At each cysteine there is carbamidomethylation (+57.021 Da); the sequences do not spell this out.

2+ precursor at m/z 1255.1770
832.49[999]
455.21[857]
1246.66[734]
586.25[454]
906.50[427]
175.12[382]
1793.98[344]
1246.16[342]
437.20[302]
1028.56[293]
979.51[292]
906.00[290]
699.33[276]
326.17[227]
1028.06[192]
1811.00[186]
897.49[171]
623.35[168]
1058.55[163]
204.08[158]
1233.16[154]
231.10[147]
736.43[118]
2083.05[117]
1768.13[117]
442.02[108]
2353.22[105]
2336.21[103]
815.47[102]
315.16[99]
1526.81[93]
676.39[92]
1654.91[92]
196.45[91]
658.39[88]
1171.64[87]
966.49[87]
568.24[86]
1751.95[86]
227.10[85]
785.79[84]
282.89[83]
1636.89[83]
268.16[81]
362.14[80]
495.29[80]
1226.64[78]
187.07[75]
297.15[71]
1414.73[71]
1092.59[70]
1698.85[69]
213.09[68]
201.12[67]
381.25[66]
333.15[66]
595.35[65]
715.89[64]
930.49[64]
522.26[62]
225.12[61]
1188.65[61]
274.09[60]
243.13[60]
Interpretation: [Gln->pyro-Glu]-QLTEMLPGILNQLGADSLTSLRR
Reliability: 90%
Modifications: cyclisation to pyroglutamate on the N-terminus; Formula: C108H185N31O35S; Monoisotopic mass: 2508.3370 Da; Backbone bonds with an ion: 8 of 22; Precursor neutral mass: 2508.339 Da; Order not shown by the fragments: Q1-L2, P7-I9, L10-D16, S17-R22
What each peak is: y1 (175.12); internal AD (187.07); internal SL (201.12); internal TE-H2O (213.09); b2 (225.12); internal TE (231.10); internal LPG (268.16); b3 (326.17); internal TEM (362.14); internal LPGI (381.25); b4-H2O (437.20); b4 (455.21); internal PGILN (495.29); b5-H2O (568.24); b5 (586.25); internal PGILNQ (623.35); b6 (699.33); y7-NH3 (815.47); y7 (832.49); y17-NH3++ (897.49); y17++ (906.00); y17++ isotope (906.50); y8-NH3 (930.49); b9 (966.49); y19++ (1028.06); y19++ isotope (1028.56); y10-NH3 (1058.55); y20++ (1092.59); y11-NH3 (1171.64); p-H2O++ (1246.16); p-NH3++ (1246.66); y14-NH3 (1526.81); y17-NH3 (1793.98); y17 (1811.00)

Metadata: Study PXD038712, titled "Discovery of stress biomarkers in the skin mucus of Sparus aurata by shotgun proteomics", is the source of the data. The specimen is from Sparus aurata. Sample details: material: skin mucus; treatment: hypoxia. Peptides were generated by digestion with trypsin. The measurements were made on Q Exactive.